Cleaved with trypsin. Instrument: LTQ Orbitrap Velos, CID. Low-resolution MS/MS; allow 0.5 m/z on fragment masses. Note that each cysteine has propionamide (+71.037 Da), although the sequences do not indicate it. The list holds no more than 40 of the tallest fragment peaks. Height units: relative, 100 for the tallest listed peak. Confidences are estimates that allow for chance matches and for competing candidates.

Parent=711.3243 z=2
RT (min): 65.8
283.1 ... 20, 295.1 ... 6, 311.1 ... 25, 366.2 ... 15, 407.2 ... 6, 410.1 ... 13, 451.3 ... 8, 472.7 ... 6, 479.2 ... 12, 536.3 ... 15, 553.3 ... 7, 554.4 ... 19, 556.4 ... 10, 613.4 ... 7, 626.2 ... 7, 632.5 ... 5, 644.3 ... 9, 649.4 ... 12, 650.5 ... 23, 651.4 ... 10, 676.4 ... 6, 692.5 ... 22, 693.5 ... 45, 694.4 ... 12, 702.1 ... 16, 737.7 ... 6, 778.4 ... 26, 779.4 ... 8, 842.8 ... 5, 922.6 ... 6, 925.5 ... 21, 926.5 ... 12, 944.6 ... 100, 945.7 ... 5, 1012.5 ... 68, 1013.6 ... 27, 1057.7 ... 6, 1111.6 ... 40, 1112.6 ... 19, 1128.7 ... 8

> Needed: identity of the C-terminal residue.
Arginine, symbol R.

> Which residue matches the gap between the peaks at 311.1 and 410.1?
It works out to 99.0, which fits valine (V) (residue mass 99.1).

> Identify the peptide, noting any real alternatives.
- FYVSFEDDLMR	near certain, 99%

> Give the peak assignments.
283.1 is a2, 311.1 is b2, 410.1 is b3, 479.2 is b4-H2O, 556.4 is y9++, 626.2 is b5-H2O, 644.3 is b5, 649.4 is y5, 778.4 is y6, 779.4 is y6 iso1, 925.5 is y7, 926.5 is y7 iso1, 1012.5 is y8, 1013.6 is y8 iso1, 1111.6 is y9, 1112.6 is y9 iso1